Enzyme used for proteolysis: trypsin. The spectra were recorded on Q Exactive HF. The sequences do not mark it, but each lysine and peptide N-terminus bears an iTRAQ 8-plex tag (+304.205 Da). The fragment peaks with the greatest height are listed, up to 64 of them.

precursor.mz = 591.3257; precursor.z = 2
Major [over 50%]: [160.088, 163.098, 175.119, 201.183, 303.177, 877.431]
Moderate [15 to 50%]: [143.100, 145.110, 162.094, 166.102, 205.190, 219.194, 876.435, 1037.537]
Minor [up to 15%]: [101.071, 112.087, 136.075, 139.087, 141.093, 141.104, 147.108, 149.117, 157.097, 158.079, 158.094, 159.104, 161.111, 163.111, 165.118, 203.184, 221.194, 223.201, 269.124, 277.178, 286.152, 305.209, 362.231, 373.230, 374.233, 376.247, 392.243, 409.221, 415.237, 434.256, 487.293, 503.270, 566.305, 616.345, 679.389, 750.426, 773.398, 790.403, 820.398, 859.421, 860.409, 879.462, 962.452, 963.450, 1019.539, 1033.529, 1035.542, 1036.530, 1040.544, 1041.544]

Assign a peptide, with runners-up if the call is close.
SSSLAEQR
Reliability: firm

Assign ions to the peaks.
101.071: immonium Q, 112.087: immonium R-NH3, 158.094: y1-NH3, 175.119: y1, 286.152: y2-NH3, 303.177: y2, 305.209: tag ion, 392.243: b1, 566.305: b3, 616.345: y5, 679.389: b4, 750.426: b5, 790.403: y7, 879.462: b6

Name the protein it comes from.
Target of myb1 like 2 membrane trafficking protein (A0A3Q1HZ21), residues 399 to 406 (shared; other genes: 3).

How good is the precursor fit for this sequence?
Error +1.2 ppm vs. calculated m/z 591.3250.

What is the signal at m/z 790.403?
m/z 790.403 represents y7, namely the last 7 residues (SSLAEQR), charge 1+.

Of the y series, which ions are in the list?
y1, y2, y5 and y7.